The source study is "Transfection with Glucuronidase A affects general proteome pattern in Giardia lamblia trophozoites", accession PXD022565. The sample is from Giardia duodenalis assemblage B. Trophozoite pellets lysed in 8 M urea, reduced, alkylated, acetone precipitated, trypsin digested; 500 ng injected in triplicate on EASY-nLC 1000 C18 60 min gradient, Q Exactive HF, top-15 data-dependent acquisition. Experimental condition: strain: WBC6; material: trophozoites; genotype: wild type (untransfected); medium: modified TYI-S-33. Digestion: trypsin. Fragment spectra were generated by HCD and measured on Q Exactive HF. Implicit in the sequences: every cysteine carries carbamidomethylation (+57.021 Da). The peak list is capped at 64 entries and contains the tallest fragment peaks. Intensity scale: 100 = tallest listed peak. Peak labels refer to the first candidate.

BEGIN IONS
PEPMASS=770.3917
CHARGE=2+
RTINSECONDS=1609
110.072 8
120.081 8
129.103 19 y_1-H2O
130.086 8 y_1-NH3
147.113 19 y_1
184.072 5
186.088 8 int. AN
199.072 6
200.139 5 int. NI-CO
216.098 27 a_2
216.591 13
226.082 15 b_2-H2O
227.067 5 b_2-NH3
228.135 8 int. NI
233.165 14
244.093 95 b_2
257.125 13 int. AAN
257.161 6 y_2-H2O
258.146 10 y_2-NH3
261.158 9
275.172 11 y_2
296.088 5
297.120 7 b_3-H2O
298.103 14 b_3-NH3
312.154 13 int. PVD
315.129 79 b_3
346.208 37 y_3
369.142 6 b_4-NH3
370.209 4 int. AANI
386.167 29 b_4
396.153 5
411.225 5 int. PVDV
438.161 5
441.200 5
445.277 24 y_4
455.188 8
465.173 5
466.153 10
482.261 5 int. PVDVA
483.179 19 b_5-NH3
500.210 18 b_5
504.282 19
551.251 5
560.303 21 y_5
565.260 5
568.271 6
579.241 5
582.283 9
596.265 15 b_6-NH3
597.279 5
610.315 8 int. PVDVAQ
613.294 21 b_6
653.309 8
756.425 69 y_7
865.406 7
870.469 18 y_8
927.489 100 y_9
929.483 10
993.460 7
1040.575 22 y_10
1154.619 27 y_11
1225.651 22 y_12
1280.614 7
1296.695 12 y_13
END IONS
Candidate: NEAANIGNPVDVAQK, probability 0.99
Theoretical neutral mass: 1538.7689 Da; Error: -0.0 ppm; Intensity explained: 81%; Backbone bonds with an ion: 12 of 14; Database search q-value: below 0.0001; Order taken from the database: N1-E2, P9-V10